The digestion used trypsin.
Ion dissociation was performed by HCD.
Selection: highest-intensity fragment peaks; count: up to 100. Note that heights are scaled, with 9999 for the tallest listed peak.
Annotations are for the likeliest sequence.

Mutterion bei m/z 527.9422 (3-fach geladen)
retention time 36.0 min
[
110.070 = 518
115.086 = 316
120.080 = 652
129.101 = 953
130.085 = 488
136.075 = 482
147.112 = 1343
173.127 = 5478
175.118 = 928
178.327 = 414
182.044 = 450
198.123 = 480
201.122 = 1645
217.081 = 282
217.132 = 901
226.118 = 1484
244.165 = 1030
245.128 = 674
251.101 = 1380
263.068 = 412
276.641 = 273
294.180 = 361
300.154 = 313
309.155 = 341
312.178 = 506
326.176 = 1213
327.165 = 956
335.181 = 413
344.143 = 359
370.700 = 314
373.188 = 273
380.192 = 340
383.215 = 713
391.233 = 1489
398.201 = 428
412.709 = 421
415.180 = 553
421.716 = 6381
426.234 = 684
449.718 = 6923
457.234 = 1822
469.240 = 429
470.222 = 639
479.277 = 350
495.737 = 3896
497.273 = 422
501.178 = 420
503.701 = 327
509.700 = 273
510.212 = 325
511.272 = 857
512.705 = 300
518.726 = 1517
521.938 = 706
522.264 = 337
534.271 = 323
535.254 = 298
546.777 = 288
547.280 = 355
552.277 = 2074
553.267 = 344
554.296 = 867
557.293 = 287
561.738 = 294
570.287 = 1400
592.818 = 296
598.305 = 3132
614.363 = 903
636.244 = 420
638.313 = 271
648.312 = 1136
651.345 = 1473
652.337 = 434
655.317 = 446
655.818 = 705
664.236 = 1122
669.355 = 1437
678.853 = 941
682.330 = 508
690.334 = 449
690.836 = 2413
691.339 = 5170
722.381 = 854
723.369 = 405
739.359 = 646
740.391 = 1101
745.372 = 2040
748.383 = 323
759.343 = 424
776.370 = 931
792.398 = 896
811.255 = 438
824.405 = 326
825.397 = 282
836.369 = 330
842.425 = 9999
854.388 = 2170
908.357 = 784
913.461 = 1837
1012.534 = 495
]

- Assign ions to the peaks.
  842.425 (y7), 421.716 (y7 2+), 173.127 (internal-TV-CO), 598.305 (y5), 552.277 (b6-H2O), 745.372 (y6), 913.461 (y8), 457.234 (y8 2+), 201.122 (internal-TV), 226.118 (b2), 651.345 (b7-H2O), 669.355 (b7), 570.287 (b6), 740.391 (b8), 327.165 (b3), 678.853 (y13 2+), 175.118 (y1), 217.132 (internal-PF-CO), 511.272 (y4), 722.381 (b8-H2O), 383.215 (y3), 521.938 (parent-H2O 3+), 245.128 (internal-PF), 120.080 (F immonium), 110.070 (H immonium), 312.178 (y2), 1012.534 (y9), 198.123 (a2), 469.240 (b5), 398.201 (b4), 412.709 (y7-H2O 2+), 723.369 (b8-NH3), 309.155 (b3-H2O), 380.192 (b4-H2O), 522.264 (parent-NH3 3+), 557.293 (y10 2+), 825.397 (y7-NH3), 373.188 (y6 2+)

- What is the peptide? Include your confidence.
  PQTAATVAPFSQAHR, 99%